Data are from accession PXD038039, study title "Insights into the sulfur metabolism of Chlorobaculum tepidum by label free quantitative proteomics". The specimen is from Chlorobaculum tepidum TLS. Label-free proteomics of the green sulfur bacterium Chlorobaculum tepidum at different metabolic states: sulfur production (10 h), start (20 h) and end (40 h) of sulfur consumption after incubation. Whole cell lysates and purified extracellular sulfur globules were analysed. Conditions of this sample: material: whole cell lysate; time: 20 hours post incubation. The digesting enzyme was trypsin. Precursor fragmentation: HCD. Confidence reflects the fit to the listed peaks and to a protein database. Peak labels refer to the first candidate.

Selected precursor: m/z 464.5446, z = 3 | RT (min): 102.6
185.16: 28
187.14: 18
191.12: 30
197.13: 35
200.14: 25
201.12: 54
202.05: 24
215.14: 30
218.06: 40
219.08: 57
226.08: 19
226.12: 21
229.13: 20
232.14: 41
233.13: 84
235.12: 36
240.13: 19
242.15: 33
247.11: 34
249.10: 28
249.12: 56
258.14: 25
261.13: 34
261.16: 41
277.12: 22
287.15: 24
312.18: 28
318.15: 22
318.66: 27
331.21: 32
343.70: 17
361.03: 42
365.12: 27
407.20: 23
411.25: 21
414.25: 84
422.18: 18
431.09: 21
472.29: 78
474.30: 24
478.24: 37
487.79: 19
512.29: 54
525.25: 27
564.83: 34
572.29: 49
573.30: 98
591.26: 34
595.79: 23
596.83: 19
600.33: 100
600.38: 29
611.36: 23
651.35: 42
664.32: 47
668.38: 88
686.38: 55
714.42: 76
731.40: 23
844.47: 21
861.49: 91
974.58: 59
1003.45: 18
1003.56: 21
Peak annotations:
197.13 b2-64
232.14 y2
233.13 a2
261.13 b2
331.21 y3
414.25 y4-64
478.24 y4
600.33 y5-64
664.32 y5
Call: M(+15.99)LENSHWM(+15.99)VGR (high)
Calculated monoisotopic mass: 1390.6122 Da | Intensity explained: 20% | Cleavages seen: 5 of 10 | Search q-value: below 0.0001 | Organism: Chlorobaculum tepidum | Order not shown by the fragments: M1-L2, E3-H6, G10-R11
Likely also present: TVAM(+15.99)IFNKPSLR, 3+, precursor 464.93. Ions: b2 201.12, y4 472.29, y5 600.38, y6 714.42, y7 861.49, y8 974.58